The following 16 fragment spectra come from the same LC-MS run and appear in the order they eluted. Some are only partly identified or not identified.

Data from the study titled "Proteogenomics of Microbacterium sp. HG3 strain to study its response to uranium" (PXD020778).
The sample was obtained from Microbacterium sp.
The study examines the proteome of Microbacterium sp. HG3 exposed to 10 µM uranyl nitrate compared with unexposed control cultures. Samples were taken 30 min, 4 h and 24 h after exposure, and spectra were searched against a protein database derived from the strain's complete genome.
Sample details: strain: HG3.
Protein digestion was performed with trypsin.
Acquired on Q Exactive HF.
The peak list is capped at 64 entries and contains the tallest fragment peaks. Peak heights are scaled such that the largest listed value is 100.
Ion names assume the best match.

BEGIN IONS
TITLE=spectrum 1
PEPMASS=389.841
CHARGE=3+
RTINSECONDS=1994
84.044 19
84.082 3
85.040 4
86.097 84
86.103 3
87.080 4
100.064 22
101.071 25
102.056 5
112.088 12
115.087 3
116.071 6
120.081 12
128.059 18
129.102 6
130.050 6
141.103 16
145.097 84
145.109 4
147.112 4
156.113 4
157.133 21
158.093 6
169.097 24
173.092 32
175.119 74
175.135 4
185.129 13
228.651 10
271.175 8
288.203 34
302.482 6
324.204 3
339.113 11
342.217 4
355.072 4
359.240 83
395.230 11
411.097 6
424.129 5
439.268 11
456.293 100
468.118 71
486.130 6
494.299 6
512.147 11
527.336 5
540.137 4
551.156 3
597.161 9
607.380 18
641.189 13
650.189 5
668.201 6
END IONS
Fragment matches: none
Ranked matches: no confident match

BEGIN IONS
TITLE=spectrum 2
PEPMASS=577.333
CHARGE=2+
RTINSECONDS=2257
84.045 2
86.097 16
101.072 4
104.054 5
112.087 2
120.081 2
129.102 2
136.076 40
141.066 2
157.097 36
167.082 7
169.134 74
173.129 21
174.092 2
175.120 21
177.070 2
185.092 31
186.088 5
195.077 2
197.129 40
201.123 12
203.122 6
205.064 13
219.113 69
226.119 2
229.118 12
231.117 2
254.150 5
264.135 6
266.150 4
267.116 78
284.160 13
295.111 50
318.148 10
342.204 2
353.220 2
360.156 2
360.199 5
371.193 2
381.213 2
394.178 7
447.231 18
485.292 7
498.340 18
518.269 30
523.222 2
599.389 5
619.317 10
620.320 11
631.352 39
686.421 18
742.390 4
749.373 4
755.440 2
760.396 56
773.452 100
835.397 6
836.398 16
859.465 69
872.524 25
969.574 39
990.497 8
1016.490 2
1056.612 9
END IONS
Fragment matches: none
Ranked matches: unidentified
Part of the spectrum fits: YMVELASGQR (2+, m/z 577.29): 175.120 [y1], 295.111 [b2], 360.199 [y3], 394.178 [b3], 447.231 [y4], 518.269 [y5], 523.222 [b4], 631.352 [y6], 760.396 [y7], 859.465 [y8], 990.497 [y9]

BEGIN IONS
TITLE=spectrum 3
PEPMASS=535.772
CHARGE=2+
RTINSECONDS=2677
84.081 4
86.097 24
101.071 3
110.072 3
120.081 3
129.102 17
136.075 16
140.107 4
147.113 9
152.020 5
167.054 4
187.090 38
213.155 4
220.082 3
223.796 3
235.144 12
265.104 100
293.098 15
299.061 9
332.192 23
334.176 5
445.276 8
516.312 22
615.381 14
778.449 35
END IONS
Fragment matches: none
Ranked matches: unassigned

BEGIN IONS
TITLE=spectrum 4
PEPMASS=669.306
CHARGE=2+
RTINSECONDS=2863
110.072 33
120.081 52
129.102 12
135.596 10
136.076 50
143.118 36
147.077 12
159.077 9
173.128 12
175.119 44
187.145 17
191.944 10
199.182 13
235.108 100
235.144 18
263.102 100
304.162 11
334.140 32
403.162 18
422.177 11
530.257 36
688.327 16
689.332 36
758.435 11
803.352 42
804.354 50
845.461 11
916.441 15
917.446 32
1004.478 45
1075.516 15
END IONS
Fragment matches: 175.119 [y1], 304.162 [y2], 530.257 [y4], 688.327 [y6], 803.352 [y7], 916.441 [y8], 263.102 [b2], 334.140 [b3], 403.162 [b4-H2O], 235.108 [a2], 159.077 [int. AS], 120.081 [F immonium], 689.332 [y6 13C], 804.354 [y7 13C], 917.446 [y8 13C]
Ranked matches:
#1 DFASIDSAPEER isolated at M+1, probability 90%
Molecular formula: C56H85N15O23
Monoisotopic mass: 1335.5943 Da
Order not shown by the fragments: D1-F2, S7-A8, P9-E10

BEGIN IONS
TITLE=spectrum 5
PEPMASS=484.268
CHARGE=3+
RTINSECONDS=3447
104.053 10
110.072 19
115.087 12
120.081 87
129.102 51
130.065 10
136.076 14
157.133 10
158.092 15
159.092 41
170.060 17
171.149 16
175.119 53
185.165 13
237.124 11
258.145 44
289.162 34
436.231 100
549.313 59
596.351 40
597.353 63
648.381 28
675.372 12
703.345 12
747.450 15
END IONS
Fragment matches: none
Ranked matches: no reliable match
Part of the spectrum fits: MDKQTVVVLFGGR (3+, m/z 483.93): 175.119 [y1], 289.162 [y3], 436.231 [y4], 549.313 [y5], 648.381 [y6], 703.345 [b6], 747.450 [y7]

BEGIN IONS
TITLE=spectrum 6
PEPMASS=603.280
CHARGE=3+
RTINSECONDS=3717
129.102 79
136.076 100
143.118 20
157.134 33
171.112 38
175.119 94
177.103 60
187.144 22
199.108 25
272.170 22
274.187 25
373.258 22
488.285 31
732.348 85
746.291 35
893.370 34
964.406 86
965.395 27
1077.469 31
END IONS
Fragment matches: none
Ranked matches: not identified
Part of the spectrum fits: DDERTEFALEDDVVR (3+, m/z 603.61): 175.119 [y1], 274.187 [y2], 373.258 [y3], 488.285 [y4], 732.348 [y6], 746.291 [b6], 893.370 [b7], 964.406 [b8]

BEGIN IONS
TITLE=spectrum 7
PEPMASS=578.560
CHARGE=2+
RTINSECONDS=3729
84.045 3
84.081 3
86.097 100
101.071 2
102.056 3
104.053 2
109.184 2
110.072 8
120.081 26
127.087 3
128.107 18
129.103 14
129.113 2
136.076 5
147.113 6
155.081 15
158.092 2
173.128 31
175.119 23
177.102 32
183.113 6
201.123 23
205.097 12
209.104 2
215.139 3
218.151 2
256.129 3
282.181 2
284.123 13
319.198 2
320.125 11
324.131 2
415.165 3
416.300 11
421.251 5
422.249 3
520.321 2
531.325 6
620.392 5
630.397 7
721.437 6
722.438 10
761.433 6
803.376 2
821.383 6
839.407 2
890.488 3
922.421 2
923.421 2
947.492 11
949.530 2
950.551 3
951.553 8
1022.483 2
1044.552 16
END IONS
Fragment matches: none
Ranked matches: unknown

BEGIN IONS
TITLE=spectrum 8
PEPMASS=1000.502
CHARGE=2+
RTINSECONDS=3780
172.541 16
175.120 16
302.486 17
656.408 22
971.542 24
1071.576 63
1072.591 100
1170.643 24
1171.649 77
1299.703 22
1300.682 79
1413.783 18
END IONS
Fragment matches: 175.120 [y1], 656.408 [y6], 1071.576 [y10], 1170.643 [y11], 1299.703 [y12]
Ranked matches:
#1 TADGENLEVTAENPVSVVR, probability 90%
Molecular formula: C83H138N24O33
Monoisotopic mass: 1998.9858 Da
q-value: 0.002
Order not shown by the fragments: T1-L7, T10-N13, P14-V18

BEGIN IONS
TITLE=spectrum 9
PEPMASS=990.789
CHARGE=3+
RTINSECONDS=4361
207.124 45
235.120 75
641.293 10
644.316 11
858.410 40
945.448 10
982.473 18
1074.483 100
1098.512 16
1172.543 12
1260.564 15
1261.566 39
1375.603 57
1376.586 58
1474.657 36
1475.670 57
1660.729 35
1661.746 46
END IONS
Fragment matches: none
Ranked matches: no peptide assigned
Part of the spectrum fits: RFNPEVDSEPHWVDYDVELYSTDR (3+, m/z 990.12): 641.293 [y5], 644.316 [b5], 858.410 [b7], 945.448 [b8], 1074.483 [b9], 1375.603 [y11]

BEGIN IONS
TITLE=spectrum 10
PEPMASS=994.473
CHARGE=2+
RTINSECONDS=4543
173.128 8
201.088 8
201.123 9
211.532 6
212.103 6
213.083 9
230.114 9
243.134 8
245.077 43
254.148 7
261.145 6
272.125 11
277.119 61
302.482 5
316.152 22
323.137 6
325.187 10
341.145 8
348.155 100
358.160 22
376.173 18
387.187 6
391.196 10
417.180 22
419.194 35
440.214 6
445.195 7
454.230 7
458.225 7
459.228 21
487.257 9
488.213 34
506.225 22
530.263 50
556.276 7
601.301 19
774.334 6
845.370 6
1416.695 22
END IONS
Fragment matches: none
Ranked matches: unknown

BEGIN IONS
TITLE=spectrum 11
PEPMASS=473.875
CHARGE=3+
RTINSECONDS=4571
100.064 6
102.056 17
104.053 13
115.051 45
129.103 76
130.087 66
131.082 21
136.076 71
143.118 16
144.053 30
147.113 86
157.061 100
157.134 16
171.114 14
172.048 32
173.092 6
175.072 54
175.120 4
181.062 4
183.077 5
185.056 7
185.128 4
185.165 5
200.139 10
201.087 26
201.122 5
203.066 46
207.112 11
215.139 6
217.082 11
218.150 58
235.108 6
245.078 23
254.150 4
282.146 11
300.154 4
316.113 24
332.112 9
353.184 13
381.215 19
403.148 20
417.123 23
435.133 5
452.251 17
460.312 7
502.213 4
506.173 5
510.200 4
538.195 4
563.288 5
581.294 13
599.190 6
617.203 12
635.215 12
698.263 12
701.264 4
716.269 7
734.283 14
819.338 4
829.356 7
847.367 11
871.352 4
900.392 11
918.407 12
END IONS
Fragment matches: none
Ranked matches: not identified

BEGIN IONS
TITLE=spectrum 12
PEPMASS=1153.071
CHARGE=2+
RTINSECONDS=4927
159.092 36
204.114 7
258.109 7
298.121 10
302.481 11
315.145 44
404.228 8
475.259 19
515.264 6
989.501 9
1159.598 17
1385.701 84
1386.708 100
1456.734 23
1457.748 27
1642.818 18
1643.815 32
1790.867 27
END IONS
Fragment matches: none
Ranked matches: no peptide assigned
Part of the spectrum fits: VTWQFGEAPEGLSAQVEATGAR (2+, m/z 1152.56): 404.228 [y4], 475.259 [y5], 515.264 [b4], 989.501 [y10], 1385.701 [y14], 1456.734 [y15]

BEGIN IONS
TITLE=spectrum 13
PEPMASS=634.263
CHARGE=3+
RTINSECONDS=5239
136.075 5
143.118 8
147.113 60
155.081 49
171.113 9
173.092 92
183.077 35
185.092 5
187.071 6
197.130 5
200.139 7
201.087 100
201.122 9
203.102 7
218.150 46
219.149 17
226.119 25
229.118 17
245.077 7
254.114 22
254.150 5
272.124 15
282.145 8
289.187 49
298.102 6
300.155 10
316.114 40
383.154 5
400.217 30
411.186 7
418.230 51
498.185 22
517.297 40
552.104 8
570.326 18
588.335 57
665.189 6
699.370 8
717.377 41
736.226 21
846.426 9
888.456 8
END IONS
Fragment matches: none
Ranked matches: no peptide assigned

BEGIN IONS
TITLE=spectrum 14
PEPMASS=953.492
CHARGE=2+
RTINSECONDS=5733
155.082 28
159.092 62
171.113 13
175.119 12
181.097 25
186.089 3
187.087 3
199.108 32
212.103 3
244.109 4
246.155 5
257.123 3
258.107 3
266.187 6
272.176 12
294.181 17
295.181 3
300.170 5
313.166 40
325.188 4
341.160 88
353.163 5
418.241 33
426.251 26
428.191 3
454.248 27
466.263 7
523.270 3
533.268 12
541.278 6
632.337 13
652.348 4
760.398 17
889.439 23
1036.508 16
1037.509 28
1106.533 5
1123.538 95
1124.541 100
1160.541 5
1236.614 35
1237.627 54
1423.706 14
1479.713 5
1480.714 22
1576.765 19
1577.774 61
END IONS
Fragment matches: none
Ranked matches: not identified

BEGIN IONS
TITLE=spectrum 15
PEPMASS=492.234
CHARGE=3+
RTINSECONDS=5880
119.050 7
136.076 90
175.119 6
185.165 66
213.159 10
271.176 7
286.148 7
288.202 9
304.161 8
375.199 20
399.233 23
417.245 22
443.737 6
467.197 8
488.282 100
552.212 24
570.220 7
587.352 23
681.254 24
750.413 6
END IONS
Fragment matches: 175.119 [y1], 288.202 [y2], 417.245 [y3], 488.282 [y4], 271.176 [y2-NH3], 399.233 [y3-H2O]
Ranked matches:
#1 [+42.0106]-SIEEEDELAELR, probability 85%
Molecular formula: C61H99N15O27
Monoisotopic mass: 1473.6835 Da
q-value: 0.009
Order not shown by the fragments: S1-L8

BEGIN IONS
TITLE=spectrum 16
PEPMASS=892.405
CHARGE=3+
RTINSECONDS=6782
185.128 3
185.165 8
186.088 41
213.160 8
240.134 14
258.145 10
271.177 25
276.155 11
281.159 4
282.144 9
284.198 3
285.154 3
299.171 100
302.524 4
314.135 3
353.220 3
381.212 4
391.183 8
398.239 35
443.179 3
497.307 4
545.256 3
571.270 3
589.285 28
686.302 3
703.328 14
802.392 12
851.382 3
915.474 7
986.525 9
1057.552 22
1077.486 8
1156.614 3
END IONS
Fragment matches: none
Ranked matches: no reliable match